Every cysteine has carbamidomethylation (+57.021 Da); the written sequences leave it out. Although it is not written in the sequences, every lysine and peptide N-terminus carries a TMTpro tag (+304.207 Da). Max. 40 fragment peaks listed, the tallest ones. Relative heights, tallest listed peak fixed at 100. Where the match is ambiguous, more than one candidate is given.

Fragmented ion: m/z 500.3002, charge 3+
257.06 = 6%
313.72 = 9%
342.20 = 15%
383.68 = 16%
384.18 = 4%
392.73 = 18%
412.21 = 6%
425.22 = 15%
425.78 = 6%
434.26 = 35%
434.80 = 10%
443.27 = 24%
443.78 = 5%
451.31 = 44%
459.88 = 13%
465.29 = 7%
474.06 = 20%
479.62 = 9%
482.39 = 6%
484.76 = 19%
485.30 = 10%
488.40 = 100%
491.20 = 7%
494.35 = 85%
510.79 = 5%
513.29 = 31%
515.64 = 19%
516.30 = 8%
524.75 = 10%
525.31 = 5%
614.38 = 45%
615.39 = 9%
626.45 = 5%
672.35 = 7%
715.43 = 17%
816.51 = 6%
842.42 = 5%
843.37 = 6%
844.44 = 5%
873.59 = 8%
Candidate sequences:
  AHLGTTYK	99%
Modifications: only the fixed ones
Elemental formula: C56[13C]14H113N13[15N]4O18
Theoretical neutral mass: 1497.8801 Da
Precursor mass error: -0.9 ppm
Matched intensity: 48%
From protein: Ig-like domain repeat protein (KY5_3740, A0A291QB17)
Position in protein: 473-480
Species: Streptomyces formicae
Peptide ends: one end was not made by the enzyme
Residues whose order the peaks leave open: A1-H2
Explained peaks: [(451.31, "y1 +K"), (614.38, "y2 +Y"), (715.43, "y3 +T"), (816.51, "y4 +T"), (873.59, "y5 +G"), (513.29, "b2 +AH"), (257.06, "b2++"), (626.45, "b3 +L"), (313.72, "b3++"), (342.20, "b4++ +G"), (392.73, "b5++ +T"), (443.27, "b6++ +T"), (524.75, "b7++ +Y"), (484.76, "y6-H2O++"), (383.68, "b5-H2O++"), (485.30, "a2"), (434.26, "b6-H2O++ or y1-NH3"), (615.39, "y2 isotope")]

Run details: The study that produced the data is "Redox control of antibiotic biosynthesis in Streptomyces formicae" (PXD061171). The origin of the sample is Streptomyces formicae. The sample: material: whole-cell biomass; medium: SFM agar; time: 5 days growth. The proteins were cleaved with trypsin. MS/MS on Orbitrap Eclipse, fragmentation by CID. Fragment tolerance: 0.5 m/z.